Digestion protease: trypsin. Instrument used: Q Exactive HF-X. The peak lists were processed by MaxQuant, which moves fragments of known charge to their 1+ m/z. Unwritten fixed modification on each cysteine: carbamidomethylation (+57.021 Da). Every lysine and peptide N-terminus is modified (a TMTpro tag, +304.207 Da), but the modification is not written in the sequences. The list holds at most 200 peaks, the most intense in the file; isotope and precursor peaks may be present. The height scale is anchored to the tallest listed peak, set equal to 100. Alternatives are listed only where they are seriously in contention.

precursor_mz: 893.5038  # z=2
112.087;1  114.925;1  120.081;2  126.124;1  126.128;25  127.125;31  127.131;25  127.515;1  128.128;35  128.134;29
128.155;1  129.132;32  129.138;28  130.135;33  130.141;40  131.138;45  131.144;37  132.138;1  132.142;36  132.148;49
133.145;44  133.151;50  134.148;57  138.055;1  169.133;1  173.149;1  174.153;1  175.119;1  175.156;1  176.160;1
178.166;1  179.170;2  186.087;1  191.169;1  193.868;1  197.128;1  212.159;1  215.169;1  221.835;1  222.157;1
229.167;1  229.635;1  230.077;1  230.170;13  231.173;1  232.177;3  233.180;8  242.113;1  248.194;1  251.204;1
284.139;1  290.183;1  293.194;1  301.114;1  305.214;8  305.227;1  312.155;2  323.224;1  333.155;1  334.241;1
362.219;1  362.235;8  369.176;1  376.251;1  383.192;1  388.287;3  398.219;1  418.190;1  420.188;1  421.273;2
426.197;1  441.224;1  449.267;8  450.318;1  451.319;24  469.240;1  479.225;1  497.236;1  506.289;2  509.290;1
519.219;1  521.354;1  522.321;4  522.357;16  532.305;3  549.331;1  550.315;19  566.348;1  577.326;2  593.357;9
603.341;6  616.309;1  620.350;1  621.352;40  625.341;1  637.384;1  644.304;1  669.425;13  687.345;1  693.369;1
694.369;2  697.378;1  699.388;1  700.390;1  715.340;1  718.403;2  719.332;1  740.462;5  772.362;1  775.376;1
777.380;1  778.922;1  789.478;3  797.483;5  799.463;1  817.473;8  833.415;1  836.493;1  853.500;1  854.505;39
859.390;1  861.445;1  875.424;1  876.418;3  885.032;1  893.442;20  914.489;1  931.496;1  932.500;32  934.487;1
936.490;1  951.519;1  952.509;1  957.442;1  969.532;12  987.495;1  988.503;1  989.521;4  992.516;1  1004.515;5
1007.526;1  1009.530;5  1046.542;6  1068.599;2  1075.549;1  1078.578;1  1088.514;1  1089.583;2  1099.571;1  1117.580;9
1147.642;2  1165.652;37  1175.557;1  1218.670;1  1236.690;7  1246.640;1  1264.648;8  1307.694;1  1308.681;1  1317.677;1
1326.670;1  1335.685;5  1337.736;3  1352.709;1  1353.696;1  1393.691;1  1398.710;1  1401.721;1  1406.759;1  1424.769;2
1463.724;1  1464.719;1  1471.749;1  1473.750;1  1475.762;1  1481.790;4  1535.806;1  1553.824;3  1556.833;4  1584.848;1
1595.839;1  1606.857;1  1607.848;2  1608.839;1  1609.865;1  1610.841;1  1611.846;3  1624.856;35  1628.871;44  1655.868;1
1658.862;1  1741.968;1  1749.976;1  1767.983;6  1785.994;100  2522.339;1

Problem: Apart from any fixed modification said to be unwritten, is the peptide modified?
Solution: Nope.

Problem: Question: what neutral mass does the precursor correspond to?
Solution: The neutral mass is 1784.993 Da, from (m/z − 1.00728) × 2.

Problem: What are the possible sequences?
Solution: GSTAPVDGGAFAK [very high, 99%]

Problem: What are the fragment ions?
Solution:
m/z 120.081: imm(F)
m/z 126.124: tag reporter
m/z 126.128: tag reporter
m/z 127.125: tag reporter
m/z 127.131: tag reporter
m/z 128.128: tag reporter
m/z 128.134: tag reporter
m/z 129.132: tag reporter
m/z 129.138: tag reporter
m/z 130.135: tag reporter
m/z 130.141: tag reporter
m/z 131.138: tag reporter
m/z 131.144: tag reporter
m/z 132.138: tag reporter
m/z 132.142: tag reporter
m/z 132.148: tag reporter
m/z 133.145: tag reporter
m/z 133.151: tag reporter
m/z 134.148: tag reporter
m/z 169.133: int. PV-CO
m/z 186.087: int. GGA
m/z 197.128: int. PV
m/z 230.077: int. DGG
m/z 301.114: int. DGGA
m/z 305.214: intact tag
m/z 312.155: int. PVD
m/z 333.155: int. GGAF
m/z 334.241: a1
m/z 362.235: b1
m/z 369.176: int. PVDG
m/z 383.192: int. APVD
m/z 421.273: a2
m/z 426.197: int. PVDGG
m/z 449.267: b2
m/z 451.319: y1
m/z 497.236: int. PVDGGA
m/z 522.321: a3
m/z 522.357: y2
m/z 532.305: b3-H2O
m/z 550.315: b3
m/z 593.357: a4
m/z 603.341: b4-H2O
m/z 621.352: b4
m/z 669.425: y3
m/z 700.390: b5-H2O
m/z 718.403: b5
m/z 740.462: y4
m/z 789.478: a6
m/z 797.483: y5
m/z 799.463: b6-H2O
m/z 817.473: b6
m/z 854.505: y6
m/z 914.489: b7-H2O
m/z 932.500: b7
m/z 951.519: y7-H2O
m/z 952.509: y7-NH3
m/z 969.532: y7
m/z 989.521: b8
m/z 1046.542: b9
m/z 1068.599: y8
m/z 1089.583: a10
m/z 1099.571: b10-H2O
m/z 1117.580: b10
m/z 1147.642: y9-H2O
m/z 1165.652: y9
m/z 1218.670: y10-H2O
m/z 1236.690: y10
m/z 1246.640: b11-H2O
m/z 1264.648: b11
m/z 1307.694: a12
m/z 1317.677: b12-H2O
m/z 1335.685: b12
m/z 1337.736: y11
m/z 1406.759: y12-H2O
m/z 1424.769: y12
m/z 1785.994: p

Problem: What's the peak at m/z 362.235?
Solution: The identity of the m/z 362.235 peak is b1: the first residue (G), charge 1+.

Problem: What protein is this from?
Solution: Protein disulfide-isomerase A6 (PDIA6, A0A9F2MXG3), residues 400 to 412.

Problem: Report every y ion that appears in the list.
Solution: y1, y2, y3, y4, y5, y6, y7, y8, y9, y10, y11 and y12.

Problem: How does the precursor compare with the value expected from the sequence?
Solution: The calculated value is m/z 893.5032, and the resulting error is +0.7 ppm.